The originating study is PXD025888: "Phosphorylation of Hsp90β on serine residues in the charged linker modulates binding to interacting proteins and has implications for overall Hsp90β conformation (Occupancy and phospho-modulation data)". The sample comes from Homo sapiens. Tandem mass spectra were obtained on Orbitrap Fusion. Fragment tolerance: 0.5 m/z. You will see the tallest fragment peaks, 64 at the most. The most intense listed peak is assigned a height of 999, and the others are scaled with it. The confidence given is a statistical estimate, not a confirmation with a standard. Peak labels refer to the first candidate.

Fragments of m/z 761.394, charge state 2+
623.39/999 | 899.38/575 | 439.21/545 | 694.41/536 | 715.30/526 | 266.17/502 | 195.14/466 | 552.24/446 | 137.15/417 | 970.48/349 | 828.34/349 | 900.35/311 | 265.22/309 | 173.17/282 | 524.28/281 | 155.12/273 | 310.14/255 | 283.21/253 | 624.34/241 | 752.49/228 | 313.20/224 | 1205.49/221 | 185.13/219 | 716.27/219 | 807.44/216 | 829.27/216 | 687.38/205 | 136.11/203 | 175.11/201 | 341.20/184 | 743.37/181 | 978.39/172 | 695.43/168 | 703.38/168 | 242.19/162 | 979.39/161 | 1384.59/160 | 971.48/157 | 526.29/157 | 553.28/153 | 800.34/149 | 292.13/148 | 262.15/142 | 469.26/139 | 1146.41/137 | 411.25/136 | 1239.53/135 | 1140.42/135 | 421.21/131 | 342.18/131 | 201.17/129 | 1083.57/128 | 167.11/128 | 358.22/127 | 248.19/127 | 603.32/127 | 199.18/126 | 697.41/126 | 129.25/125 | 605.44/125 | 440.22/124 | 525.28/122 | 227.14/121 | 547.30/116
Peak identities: y1 (155.12); y2 (283.21); y5 (526.29); y6 (623.39); y7 (694.41); y8 (807.44); y9 (970.48); y13 (1384.59); b2 (195.14); b3 (310.14); b5 (552.24); b6 (715.30); b7 (828.34); b8 (899.38); b11 (1140.42); b12 (1239.53); y1-H2O (137.15); y2-H2O (265.22); y2-NH3 (266.17); y6-H2O (605.44); b3-H2O (292.13); b9-H2O (978.39); a2 (167.11); a4 (411.25); a5 (524.28); a6 (687.38); b4-H2O or y4-H2O (421.21); y4 or b4 (439.21); y10 or b10 (1083.57); p-H2O 2+ (752.49); immonium Y (136.11); b5 isotope (553.28); y6 isotope (624.34); y7 isotope (695.43); b6 isotope (716.27); b7 isotope (829.27); b8 isotope (900.35); y9 isotope (971.48)
Sequences that fit:
1. HGDEIYIAPSGVQK[Label:13C(6)15N(2)]: 0.99
Chemical formula: C61[13C]6H104N16[15N]2O22
Calculated mass: 1520.7715 Da
Matched intensity: 73%
Cleavages seen: 11 of 13
Protein match: Methylthioribulose-1-phosphate dehydratase (APIP, Q96GX9)
Location: 52-65
Measured neutral mass: 1520.773 Da
Order taken from the database: E4-I5, S10-G11